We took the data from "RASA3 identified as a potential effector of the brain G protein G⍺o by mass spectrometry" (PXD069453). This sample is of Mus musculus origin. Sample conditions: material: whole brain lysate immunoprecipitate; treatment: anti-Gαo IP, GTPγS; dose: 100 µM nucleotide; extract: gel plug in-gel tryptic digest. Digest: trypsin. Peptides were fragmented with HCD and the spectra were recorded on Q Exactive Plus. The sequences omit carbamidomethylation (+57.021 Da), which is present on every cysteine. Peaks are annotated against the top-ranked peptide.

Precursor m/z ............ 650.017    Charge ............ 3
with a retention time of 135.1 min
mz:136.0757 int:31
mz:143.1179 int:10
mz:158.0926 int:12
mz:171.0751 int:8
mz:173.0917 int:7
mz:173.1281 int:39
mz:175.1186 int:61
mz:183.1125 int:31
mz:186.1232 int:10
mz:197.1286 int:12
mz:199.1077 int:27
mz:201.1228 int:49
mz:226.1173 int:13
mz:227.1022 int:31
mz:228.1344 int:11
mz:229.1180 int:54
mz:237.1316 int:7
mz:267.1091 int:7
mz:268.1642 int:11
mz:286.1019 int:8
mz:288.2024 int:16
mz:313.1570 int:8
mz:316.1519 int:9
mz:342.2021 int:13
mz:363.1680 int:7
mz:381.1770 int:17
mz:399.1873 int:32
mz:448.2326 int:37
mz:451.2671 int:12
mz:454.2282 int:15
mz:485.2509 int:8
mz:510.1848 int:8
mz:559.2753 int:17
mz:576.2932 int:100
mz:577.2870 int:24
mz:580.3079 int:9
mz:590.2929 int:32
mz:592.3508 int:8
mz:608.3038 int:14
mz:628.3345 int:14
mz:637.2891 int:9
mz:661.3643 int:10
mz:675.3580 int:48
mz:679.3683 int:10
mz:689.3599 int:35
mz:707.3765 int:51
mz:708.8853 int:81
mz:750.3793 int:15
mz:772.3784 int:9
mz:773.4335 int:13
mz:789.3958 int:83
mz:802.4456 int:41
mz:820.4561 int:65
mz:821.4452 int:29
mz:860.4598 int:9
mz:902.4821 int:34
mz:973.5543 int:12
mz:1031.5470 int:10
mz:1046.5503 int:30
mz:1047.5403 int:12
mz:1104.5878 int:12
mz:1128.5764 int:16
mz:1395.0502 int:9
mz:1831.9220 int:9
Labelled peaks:
ion	m/z
y1	175.1186
y2	288.2024
y3	448.2326
y4	576.2932
y5	675.3580
y6	789.3958
y7	902.4821
y9	1128.5764
y14^2	860.4598
b2	229.1180
b3	342.2021
b5	608.3038
b6	707.3765
b7	820.4561
b9	1046.5503
y1-NH3	158.0926
y6-NH3	772.3784
b5-H2O	590.2929
b6-H2O	689.3599
b7-H2O	802.4456
b11-H2O^2	628.3345
a2	201.1228
a5	580.3079
internal-PE-CO	199.1077
internal-PE	227.1022
internal-LN	228.1344
internal-EH	267.1091
internal-PELN	454.2282
Potential peptides:
1. EVLEHVIPELNVQCLR	firm
PTMs: only the fixed ones
Formula: C85H142N24O26S
Explained intensity: 62%
Protein match: Signal-induced proliferation-associated 1-like protein 1 (Sipa1l1, Q8C0T5)
Protein positions: 572-587
Taxon: Mus musculus
Precursor neutral mass: 1947.029 Da
Order not fixed by the main ion series: E1-V2, E4-H5, P8-E9